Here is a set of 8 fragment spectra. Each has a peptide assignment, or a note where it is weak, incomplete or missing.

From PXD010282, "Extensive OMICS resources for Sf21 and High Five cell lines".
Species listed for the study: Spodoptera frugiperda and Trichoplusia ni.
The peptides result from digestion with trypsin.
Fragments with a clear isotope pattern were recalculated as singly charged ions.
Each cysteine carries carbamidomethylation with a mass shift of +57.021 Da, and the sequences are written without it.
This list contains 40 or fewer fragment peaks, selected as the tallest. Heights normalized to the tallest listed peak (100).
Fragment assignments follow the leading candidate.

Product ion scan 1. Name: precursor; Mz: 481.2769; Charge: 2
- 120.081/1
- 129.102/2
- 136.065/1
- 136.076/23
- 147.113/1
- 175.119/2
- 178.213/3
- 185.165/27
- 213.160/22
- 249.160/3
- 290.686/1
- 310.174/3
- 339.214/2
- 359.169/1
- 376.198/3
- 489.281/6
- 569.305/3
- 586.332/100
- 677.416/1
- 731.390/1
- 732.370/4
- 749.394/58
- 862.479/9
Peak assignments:
y5 586.332
y6 749.394
a2 185.165
imm Y 136.076
b2 213.160
y7 862.479
y4 489.281
y6-NH3 732.370
y5-NH3 569.305
y3 376.198
y1 175.119
y6-H2O 731.390
y3-NH3 359.169
Likeliest peptide: VLYPLNSR (confidence 99%)
Neutral mass: 960.539 Da

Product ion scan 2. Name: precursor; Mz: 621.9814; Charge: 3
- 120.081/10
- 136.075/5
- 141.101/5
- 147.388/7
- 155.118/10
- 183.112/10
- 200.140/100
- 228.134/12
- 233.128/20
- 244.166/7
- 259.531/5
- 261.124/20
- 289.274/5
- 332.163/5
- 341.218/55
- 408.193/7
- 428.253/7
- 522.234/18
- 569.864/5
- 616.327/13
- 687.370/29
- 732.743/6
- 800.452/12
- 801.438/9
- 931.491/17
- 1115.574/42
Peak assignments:
a2 200.140
y3 341.218
y11 1115.574
y7 687.370
int. PY 261.124
int. PY-CO 233.128
int. PYFN 522.234
y9 931.491
y6 616.327
b2 228.134
y8 800.452
imm F 120.081
int. PYF 408.193
y2 244.166
y4 428.253
int. SML 332.163
imm Y 136.075
Likeliest peptide: NIPYFNPSMLASTSPPK (confidence 99%)
Neutral mass: 1862.922 Da

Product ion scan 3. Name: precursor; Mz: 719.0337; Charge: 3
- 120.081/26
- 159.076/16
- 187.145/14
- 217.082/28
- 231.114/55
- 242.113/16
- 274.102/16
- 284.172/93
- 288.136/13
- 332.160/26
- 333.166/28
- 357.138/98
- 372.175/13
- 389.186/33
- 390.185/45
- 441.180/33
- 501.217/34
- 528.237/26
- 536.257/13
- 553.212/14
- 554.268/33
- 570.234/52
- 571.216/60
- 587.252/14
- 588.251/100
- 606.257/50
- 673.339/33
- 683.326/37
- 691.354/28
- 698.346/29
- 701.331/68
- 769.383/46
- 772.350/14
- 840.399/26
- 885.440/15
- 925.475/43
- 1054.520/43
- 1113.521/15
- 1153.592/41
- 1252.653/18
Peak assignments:
y2 284.172
y7 769.383
y10 1054.520
y9 925.475
y11 1153.592
y6 698.346
y4 528.237
y12 1252.653
b3-H2O 242.113
b2 159.076
b9-H2O 885.440
b8-H2O 772.350
Likeliest peptide: TGTLTSDNLVVEGVAGIEDHK (confidence 90%)
Neutral mass: 2154.079 Da

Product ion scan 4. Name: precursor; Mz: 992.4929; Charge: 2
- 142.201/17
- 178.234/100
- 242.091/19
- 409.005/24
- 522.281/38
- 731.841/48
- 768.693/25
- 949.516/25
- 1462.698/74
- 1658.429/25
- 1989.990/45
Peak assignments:
b13 1462.698
b13(2+) 731.841
b4 522.281
y8 949.516
Likeliest peptide: KQQHPEDATAIDQFVEK (confidence 60%)
Neutral mass: 1982.971 Da

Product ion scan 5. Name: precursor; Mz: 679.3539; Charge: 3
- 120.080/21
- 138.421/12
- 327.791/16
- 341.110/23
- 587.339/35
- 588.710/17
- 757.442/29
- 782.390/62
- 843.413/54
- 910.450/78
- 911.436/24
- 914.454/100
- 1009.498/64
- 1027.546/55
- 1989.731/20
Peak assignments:
b8 914.454
y7 910.450
y8 1009.498
y6 782.390
b9 1027.546
b7 843.413
imm F 120.080
Likeliest peptide: RLEDLSEAIVQDFTLMR (confidence 90%)
Neutral mass: 2035.040 Da

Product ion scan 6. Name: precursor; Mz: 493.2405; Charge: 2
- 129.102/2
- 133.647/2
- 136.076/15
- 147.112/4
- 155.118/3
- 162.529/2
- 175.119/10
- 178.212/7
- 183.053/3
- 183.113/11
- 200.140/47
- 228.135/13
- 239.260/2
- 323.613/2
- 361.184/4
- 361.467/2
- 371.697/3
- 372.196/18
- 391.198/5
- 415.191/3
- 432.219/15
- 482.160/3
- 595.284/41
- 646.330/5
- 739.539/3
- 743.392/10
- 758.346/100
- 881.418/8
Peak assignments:
y6 758.346
a2 200.140
y5 595.284
imm Y 136.076
y4 432.219
b2 228.135
y1 175.119
b3 391.198
y3 361.184
y4-NH3 415.191
Likeliest peptide: NLYYAGER (confidence 99%)
Neutral mass: 984.466 Da

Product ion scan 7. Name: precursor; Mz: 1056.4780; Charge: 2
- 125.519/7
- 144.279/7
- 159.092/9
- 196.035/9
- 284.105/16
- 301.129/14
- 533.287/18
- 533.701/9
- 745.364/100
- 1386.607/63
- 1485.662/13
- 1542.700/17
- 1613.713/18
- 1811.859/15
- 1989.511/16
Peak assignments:
y6 745.364
y11 1386.607
y4 533.287
y14 1613.713
y13 1542.700
b2-NH3 284.105
y16 1811.859
b2 301.129
y12 1485.662
imm W 159.092
Likeliest peptide: WNPTAGVSFEYDPDNIMR (confidence 90%)
Neutral mass: 2110.941 Da

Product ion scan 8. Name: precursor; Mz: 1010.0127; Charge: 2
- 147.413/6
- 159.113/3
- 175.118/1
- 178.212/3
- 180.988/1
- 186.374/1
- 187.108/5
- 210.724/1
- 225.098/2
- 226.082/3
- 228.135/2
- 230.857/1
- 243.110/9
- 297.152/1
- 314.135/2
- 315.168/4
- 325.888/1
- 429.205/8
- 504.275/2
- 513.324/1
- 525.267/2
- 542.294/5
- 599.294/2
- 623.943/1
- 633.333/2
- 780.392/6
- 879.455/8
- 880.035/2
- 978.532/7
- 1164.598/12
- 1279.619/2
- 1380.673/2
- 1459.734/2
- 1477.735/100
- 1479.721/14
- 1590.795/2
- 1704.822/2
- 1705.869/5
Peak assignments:
y12 1477.735
y9 1164.598
int. QN 243.110
b4 429.205
y7 879.455
y8 978.532
y6 780.392
b5 542.294
b2 187.108
b3 315.168
a2 159.113
y12-H2O 1459.734
y11 1380.673
y10 1279.619
y13 1590.795
int. PTD 314.135
y4 504.275
b5-NH3 525.267
int. VQ 228.135
b3-H2O 297.152
y1 175.118
Likeliest peptide: SVQNLPTDWVVFEEISR (confidence 99%)
Neutral mass: 2018.011 Da